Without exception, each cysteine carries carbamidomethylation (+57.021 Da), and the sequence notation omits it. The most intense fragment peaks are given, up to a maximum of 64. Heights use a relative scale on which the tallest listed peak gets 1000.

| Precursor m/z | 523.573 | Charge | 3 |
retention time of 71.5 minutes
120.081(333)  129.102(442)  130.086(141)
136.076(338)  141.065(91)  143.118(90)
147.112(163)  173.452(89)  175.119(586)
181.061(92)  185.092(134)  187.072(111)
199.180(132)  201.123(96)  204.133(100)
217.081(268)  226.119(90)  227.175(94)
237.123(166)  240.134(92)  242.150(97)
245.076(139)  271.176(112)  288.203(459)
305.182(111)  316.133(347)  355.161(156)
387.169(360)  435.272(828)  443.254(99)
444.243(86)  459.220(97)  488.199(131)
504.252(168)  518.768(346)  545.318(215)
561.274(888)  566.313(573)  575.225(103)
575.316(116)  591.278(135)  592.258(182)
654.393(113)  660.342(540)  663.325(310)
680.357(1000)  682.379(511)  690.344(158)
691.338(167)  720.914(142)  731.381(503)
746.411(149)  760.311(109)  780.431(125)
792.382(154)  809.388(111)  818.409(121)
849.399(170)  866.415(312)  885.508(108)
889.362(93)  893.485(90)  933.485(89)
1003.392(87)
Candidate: DEKDSQGENMFLR (secure)
PTMs: none | Calculated monoisotopic mass: 1567.6937 Da | Order taken from the database: D1-E2, K3-D4
Fragment matches: 120.081 -> imm. F, 175.119 -> y1, 187.072 -> internal GE, 217.081 -> a2, 245.076 -> b2, 271.176 -> y2-NH3, 288.203 -> y2, 355.161 -> b3-H2O, 435.272 -> y3, 459.220 -> internal KDSQ, 488.199 -> b4, 566.313 -> y4, 575.225 -> b5, 663.325 -> y5-NH3, 680.357 -> y5, 760.311 -> b7, 792.382 -> y6-NH3, 809.388 -> y6, 849.399 -> y7-NH3, 866.415 -> y7, 889.362 -> b8, 1003.392 -> b9

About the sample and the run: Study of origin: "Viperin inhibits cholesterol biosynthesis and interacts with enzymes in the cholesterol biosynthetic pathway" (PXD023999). Biological source: Homo sapiens. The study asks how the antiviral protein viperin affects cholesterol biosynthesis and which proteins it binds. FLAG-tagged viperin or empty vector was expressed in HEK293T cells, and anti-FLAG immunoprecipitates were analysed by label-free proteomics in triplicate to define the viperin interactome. Experimental condition: strain: HEK293T; material: cells; genotype: 3x-FLAG-viperin overexpression; treatment: anti-FLAG pull-down; extract: anti-FLAG immunoprecipitation. The proteins underwent trypsin digestion. Which instrument and fragmentation? Orbitrap Fusion and HCD.